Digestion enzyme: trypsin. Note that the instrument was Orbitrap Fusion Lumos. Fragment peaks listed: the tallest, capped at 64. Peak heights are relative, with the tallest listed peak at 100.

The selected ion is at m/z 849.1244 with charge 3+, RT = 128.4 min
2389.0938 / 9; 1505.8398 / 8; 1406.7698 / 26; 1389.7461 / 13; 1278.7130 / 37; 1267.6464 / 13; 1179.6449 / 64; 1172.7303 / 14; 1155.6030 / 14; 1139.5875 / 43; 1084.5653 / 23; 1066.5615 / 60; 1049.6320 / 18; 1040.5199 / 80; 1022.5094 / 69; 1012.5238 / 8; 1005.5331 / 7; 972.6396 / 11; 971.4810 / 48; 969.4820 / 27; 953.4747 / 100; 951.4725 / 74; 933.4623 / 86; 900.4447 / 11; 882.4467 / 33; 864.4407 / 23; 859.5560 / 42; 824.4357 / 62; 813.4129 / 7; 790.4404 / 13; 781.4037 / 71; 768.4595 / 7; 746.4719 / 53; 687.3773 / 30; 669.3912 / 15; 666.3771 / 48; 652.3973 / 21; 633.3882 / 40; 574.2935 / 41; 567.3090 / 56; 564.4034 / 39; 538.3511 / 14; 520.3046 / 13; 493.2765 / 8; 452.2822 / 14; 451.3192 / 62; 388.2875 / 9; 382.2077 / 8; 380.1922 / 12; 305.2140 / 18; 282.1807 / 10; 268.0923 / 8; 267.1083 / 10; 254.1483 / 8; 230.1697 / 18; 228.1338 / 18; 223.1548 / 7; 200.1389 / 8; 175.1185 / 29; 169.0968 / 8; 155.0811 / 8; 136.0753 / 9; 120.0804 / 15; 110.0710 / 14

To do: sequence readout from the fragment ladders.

The precursor, m/z 849.1244 with charge state 3+, has neutral mass 2544.351 Da.

y ions read from the C-terminal end; the starting point is water plus a proton (19.018):
y1 175.1185: +156.1007 = R
y(n) 574.2935: +399.1750 = an unread stretch
y(n) 687.3773: +113.0838 = L/I
y(n) 824.4357: +137.0584 = H
y(n) 953.4747: +129.0390 = E
y(n) 1066.5615: +113.0868 = L/I
y(n) 1179.6449: +113.0834 = L/I
y(n) 1278.7130: +99.0681 = V
y(n) 1406.7698: +128.0568 = Q
y(n) 1505.8398: +99.0700 = V
What is left from the last y ion to MH+: 1039.52 = an unread stretch

Series: b; read from: N-terminus; start: a proton (1.007):
b1 452.2822: +451.2749 = F with the terminal +304.21
b2 567.3090: +115.0268 = D
b3 666.3771: +99.0681 = V
b4 781.4037: +115.0266 = a mass that would fit D
b5 882.4467: +101.0430 = T
b6 969.4820: +87.0353 = S
b7 1040.5199: +71.0379 = A
b8 1139.5875: +99.0676 = V
b9 1267.6464: +128.0589 = Q

Combined: [TMTpro]-FDV<gap 115.0266>TSAVQVLLEHL<gap 399.1750>R. These steps give only the mass of each gap. I and L are not distinguished.

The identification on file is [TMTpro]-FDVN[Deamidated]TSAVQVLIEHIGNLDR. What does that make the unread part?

The gap of 115.0266 is N[Deamidated], calculated 115.027.
The gap of 399.1750 is GNLD, calculated 399.175.
Peptide mass: 2544.351 Da (calculated).

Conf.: secure, 99%
Marked peaks: 110.0710 imm(H); 120.0804 imm(F); 175.1185 y_1; 200.1389 internal VQ-28; 228.1338 internal VQ; 267.1083 internal EH; 305.2140 tag ion; 380.1922 internal IEH; 452.2822 b_1; 493.2765 internal LIEH; 567.3090 b_2; 574.2935 y_5; 666.3771 b_3; 687.3773 y_6; 781.4037 b_4; 824.4357 y_7; 864.4407 b_5-18; 882.4467 b_5; 951.4725 b_6-18; 953.4747 y_8; 969.4820 b_6; 1012.5238 a_7; 1022.5094 b_7-18; 1040.5199 b_7; 1066.5615 y_9; 1139.5875 b_8; 1179.6449 y_10; 1267.6464 b_9; 1278.7130 y_11; 1389.7461 y_12-17; 1406.7698 y_12; 1505.8398 y_13